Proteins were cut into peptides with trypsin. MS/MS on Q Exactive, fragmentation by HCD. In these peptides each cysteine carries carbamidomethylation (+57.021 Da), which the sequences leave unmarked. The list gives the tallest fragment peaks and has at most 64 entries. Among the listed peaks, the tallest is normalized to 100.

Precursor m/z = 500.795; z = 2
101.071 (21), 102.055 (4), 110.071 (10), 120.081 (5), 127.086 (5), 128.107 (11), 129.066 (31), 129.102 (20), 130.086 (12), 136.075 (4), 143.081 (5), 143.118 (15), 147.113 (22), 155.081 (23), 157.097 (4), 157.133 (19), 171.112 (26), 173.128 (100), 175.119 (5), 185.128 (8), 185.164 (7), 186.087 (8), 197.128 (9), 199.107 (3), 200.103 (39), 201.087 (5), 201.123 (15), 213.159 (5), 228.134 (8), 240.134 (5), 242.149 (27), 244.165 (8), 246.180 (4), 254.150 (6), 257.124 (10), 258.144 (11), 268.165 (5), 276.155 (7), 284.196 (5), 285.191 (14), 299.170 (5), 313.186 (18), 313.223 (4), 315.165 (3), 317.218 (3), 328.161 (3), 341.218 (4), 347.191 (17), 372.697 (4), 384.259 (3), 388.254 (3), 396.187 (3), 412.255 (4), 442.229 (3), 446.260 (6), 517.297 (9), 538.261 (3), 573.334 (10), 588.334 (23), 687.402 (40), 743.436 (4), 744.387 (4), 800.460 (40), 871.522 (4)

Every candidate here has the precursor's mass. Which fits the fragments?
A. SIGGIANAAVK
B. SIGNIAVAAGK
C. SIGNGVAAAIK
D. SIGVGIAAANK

Chosen: A (SIGGIANAAVK). Matched b and y ion counts: 10 for A, 5 for B, 5 for C and 5 for D.

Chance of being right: 98%
Explained peaks: 147.113 -> y(1); 246.180 -> y(2); 317.218 -> y(3); 388.254 -> y(4); 573.334 -> y(6); 743.436 -> y(8); 800.460 -> y(9); 201.123 -> b(2); 258.144 -> b(3); 315.165 -> b(4); 129.102 -> y(1)-H2O; 130.086 -> y(1)-NH3; 240.134 -> b(3)-H2O; 173.128 -> a(2); 228.134 -> int IGG; 242.149 -> int GIA; 257.124 -> int ANA; 299.170 -> int IAN; 328.161 -> int ANAA; 341.218 -> int IGGI
Likely also present: GAAIVAAVAEK/2 at m/z 500.30, with 129.066 -> b(2); 200.103 -> b(3); 276.155 -> y(2); 313.186 -> b(4); 347.191 -> y(3); 412.255 -> b(5); 446.260 -> y(4); 517.297 -> y(5); 588.334 -> y(6); 687.402 -> y(7); 871.522 -> y(9)